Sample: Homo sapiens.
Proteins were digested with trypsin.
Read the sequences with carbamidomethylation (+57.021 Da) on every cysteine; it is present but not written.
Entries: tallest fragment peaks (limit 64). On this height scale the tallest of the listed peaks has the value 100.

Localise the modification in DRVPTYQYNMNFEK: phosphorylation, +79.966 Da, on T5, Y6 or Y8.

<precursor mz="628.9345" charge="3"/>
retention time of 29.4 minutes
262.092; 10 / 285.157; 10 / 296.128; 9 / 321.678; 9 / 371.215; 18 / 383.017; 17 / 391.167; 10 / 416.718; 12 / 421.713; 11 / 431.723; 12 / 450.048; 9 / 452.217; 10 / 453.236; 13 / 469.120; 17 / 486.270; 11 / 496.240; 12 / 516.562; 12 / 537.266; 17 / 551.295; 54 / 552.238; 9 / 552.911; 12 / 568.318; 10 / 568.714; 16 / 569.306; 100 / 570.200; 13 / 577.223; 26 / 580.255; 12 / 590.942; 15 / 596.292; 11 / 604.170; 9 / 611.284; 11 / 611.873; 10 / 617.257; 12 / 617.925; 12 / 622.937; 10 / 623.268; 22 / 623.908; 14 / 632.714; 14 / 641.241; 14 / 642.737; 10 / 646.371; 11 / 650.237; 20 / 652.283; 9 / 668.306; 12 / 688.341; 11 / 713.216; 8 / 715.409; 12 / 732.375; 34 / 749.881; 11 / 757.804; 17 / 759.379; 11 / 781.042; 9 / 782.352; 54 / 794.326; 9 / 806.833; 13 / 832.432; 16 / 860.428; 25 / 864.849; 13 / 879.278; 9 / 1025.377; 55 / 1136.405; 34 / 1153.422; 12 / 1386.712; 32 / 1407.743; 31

The location is Y8: DRVPTYQY(+79.97)NMNFEK. Evidence: y8++ at 577.223, b6 at 732.375 and y7 at 1025.377. Fits Y8. Does not fit Y6. Putting the modification on Y8 matches b5 at 569.306, b6 at 732.375 and y7 at 1025.377; putting it on T5 does not.

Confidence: confident
Ions assigned:
b5	569.306
y7	1025.377
y6	782.352
b5-H2O	551.295
b6	732.375
y8-NH3	1136.405
y8++	577.223
b7	860.428
precursor-NH3+++	623.268
y9-NH3++	650.237
y4	537.266
y11++	757.804
a7	832.432
y8-NH3++	568.714
y8	1153.422
y5	668.306
b7-H2O++	421.713
b5++	285.157
precursor-H2O+++	622.937
b8++	552.238